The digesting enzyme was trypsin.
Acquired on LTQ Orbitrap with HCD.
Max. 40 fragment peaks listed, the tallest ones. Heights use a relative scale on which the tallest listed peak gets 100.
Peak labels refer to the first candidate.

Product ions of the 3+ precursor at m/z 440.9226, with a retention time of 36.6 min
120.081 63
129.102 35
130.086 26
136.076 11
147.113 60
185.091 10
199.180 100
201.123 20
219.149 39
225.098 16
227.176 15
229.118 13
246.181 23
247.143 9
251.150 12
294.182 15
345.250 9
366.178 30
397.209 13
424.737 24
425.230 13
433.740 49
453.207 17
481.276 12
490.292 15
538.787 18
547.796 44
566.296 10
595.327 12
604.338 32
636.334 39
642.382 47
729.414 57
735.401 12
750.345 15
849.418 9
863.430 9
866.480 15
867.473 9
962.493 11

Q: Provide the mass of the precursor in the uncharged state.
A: 1319.746 Da, which is the difference m/z − 1.00728 multiplied by 3.

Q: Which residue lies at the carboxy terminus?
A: The residue is lysine (K).

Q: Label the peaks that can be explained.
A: y1 at 147.113 | y2 at 246.181 | y3 at 345.250 | y6 at 642.382 | y7 at 729.414 | y8 at 866.480 | y8++ at 433.740 | y10++ at 547.796 | y11++ at 604.338 | b2 at 227.176 | y1-H2O at 129.102 | y1-NH3 at 130.086 | y8-H2O++ at 424.737 | y8-NH3++ at 425.230 | y9-H2O++ at 481.276 | y10-H2O++ at 538.787 | y11-H2O++ at 595.327 | a2 at 199.180 | int(SP) at 185.091 | int(ID-CO) at 201.123 | int(HS) at 225.098 | int(ID) at 229.118 | int(LH) at 251.150 | int(DLH) at 366.178 | int(PAEV) at 397.209 | int(DLHS) at 453.207

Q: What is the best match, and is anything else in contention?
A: LIDLHSPAEVVK
Assignment confidence: near certain, 99%

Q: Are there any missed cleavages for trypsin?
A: No, none.

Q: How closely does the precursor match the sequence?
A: From the calculated m/z, 440.9222, an error of +0.8 ppm follows.

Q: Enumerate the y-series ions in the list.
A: y1, y2, y3, y6, y7, y8, y10 and y11.